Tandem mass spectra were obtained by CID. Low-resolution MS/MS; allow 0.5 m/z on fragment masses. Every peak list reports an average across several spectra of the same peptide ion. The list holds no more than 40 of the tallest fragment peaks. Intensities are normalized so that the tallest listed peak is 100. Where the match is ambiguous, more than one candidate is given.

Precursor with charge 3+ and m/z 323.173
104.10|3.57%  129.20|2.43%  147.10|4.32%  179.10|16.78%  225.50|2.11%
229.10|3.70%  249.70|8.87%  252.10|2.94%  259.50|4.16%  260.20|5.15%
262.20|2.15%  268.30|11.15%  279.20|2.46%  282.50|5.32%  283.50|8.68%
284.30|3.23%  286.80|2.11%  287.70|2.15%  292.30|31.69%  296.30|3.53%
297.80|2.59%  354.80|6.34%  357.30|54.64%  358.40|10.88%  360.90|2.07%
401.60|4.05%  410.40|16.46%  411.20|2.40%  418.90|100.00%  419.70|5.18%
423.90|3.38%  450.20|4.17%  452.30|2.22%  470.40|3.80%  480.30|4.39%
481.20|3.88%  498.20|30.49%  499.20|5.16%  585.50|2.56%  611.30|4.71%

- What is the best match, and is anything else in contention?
  1. MNHDIPLK [0.99]

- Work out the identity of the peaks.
  147.10,y1+ +K
260.20,y2+ +L
357.30,y3+ +P
179.10,y3++
470.40,y4+ +I
585.50,y5+ +D
418.90,y7++ +NH
498.20,b4+
249.70,b4++
611.30,b5+ +I
354.80,b6++ +P
229.10,b2-NH3+
358.40,y3+ isotope
499.20,b4+ isotope

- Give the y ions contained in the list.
  y1, y2, y3, y4, y5 and y7.